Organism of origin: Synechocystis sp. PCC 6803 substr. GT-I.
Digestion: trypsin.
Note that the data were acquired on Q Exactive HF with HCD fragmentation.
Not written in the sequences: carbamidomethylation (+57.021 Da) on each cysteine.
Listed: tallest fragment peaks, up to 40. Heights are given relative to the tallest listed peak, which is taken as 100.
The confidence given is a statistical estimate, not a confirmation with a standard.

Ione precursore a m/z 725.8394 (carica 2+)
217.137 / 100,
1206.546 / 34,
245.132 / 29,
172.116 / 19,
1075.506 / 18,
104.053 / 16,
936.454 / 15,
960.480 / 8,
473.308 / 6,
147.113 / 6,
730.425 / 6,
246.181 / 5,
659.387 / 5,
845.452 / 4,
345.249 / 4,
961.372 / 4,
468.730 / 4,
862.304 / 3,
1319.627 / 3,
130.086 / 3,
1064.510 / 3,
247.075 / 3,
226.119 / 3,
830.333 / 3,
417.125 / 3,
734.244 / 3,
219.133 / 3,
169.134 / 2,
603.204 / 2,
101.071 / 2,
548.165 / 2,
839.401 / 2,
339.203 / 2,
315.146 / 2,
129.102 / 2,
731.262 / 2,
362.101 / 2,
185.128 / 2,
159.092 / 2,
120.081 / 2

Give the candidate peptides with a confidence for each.
MIMDDDAWQVVK (confidence 0.99)

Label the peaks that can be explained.
217.137 = a2, 1206.546 = y10, 245.132 = b2, 1075.506 = y9, 104.053 = imm M, 960.480 = y8, 473.308 = y4, 147.113 = y1, 730.425 = y6, 246.181 = y2, 659.387 = y5, 845.452 = y7, 345.249 = y3, 1319.627 = y11, 130.086 = y1-NH3, 247.075 = int. MD, 417.125 = int. DDDA, 101.071 = imm Q, 315.146 = int. WQ, 129.102 = y1-H2O, 362.101 = int. MDD, 159.092 = imm W

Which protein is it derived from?
Transcription termination/antitermination protein NusG (nusG, P36265), residues 88 to 99.

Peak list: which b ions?
b2.

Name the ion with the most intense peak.
m/z 217.137 is due to a2, that is, the first 2 residues (MI), charge 1+, minus CO.

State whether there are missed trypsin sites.
Zero.